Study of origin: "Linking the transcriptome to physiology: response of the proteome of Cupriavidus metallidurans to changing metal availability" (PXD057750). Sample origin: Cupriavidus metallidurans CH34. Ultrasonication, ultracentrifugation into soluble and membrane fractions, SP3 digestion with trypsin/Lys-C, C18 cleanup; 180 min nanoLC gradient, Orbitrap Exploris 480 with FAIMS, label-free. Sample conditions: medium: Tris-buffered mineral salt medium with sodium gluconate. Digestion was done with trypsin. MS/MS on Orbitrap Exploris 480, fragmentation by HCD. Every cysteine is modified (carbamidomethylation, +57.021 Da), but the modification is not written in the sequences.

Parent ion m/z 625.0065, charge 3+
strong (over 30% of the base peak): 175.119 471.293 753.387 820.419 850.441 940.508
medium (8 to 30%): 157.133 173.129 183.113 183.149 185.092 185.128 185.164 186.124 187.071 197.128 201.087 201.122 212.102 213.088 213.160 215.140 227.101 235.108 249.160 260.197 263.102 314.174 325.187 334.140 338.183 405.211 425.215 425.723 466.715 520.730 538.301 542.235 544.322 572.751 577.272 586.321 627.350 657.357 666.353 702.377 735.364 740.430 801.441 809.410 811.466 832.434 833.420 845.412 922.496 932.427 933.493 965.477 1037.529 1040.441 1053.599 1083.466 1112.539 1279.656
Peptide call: KQLEQLAELYADPNLK, 99%
PTMs: none
Monoisotopic mass: 1871.9993 Da
Precursor mass error: -0.9 ppm
Intensity explained: 30%
Bonds covered: 9 of 15
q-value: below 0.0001
Protein: Periplasmic nitrate reductase (napA, Q1LFZ5)
Protein positions: 353-368
Organism: Cupriavidus metallidurans
Precursor neutral mass: 1871.998 Da
Order not fixed by the main ion series: K1-Q5, P13-N14, L15-K16
Ions assigned: y2 260.197 | b5 2+ 314.174 | int. PNL 325.187 | y4 471.293 | y5 586.321 | b5 627.350 | y6 657.357 | b6 740.430 | b7 811.466 | y7 820.419 | b8-H2O 922.496 | y8 933.493 | b8 940.508 | b9 1053.599